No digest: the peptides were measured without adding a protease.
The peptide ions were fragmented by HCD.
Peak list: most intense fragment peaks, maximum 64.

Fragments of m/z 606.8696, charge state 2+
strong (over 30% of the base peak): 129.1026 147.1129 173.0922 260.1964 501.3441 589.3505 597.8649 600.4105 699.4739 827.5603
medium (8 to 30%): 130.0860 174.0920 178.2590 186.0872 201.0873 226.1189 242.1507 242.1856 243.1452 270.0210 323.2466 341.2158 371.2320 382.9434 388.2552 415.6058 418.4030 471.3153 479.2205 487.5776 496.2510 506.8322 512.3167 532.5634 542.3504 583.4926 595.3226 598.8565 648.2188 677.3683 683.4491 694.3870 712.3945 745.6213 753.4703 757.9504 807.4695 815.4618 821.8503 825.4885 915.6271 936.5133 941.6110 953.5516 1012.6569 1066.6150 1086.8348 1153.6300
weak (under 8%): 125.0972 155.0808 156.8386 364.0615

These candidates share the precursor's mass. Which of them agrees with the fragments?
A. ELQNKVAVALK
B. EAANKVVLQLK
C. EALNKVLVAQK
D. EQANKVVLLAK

B, i.e. EAANKVVLQLK.

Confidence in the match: very strong, 99%
Peak annotations:
  129.10 y1-18
  130.09 y1-17
  147.11 y1
  173.09 a2
  186.09 int(AN)
  201.09 b2
  242.15 int(LQ)
  242.19 y2-18
  243.15 int(NK)
  260.20 y2
  371.23 y3-17
  388.26 y3
  471.32 y8^2+
  496.25 b5-18
  501.34 y4
  506.83 y9^2+
  542.35 y10^2+
  595.32 b6-18
  597.86 precursor-18^2+
  600.41 y5
  694.39 b7-18
  699.47 y6
  712.39 b7
  807.47 b8-18
  825.49 b8
  827.56 y7
  936.51 b9-17
  941.61 y8
  953.55 b9
  1012.66 y9
  1066.62 b10